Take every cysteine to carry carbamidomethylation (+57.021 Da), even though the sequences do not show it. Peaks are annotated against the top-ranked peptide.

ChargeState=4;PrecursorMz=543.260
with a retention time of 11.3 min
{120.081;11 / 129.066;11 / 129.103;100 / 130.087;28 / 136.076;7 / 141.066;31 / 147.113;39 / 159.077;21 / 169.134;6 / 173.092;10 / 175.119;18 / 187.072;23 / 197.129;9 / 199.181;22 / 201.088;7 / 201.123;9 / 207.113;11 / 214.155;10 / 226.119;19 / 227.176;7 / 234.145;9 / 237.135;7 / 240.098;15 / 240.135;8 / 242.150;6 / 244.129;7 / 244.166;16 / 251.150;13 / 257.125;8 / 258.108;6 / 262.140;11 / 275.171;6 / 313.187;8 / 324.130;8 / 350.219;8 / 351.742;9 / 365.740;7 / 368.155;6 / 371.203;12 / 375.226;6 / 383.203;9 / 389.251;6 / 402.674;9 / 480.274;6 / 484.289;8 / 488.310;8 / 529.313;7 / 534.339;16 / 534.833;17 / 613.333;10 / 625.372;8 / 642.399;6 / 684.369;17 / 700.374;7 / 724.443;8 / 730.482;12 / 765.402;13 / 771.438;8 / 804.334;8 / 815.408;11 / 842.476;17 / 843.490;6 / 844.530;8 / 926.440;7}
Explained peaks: 147.113 [y1 +K] | 234.145 [y2 +S] | 371.203 [y3 +H] | 484.289 [y4 +L] | 613.333 [y5 +E] | 684.369 [y6 +A] | 815.408 [y7 +M] | 187.072 [b2 +AD] | 258.108 [b3 +A] | 129.103 [y1-H2O] | 130.087 [y1-NH3] | 926.440 [y8-NH3] | 240.098 [b3-H2O] | 159.077 [a2]
Peptide candidates:
* ADAEKAQEQQQQMAELHSK 0.99
Modified residues: none; Elemental formula: C88H144N28O34S; Calculated monoisotopic mass: 2169.0120 Da; Explained intensity: 38%; Cleavages seen: 9 of 18; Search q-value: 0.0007; From protein: Ribosome-binding protein 1 (RRBP1, Q9P2E9); Measured neutral mass: 2169.011 Da; Order taken from the database: A1-D2, E4-Q12
Another precursor seems to contribute: ADHHATNGVVHLIDK (3+), giving 262.140 [y2] | 324.130 [b3] | 375.226 [y3] | 488.310 [y4] | 625.372 [y5] | 804.334 [b8]

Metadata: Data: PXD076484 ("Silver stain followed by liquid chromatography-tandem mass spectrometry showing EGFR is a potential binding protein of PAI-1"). The sample was prepared from Homo sapiens. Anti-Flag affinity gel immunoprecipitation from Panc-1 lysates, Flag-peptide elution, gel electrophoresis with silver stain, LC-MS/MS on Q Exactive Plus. Sample conditions: strain: Panc-1; material: pancreatic ductal adenocarcinoma cells; treatment: pull-down with bait Flag-PAI-1; extract: anti-Flag immunoprecipitate. Digestion protease: trypsin. MS instrument: Q Exactive Plus | fragmentation: HCD.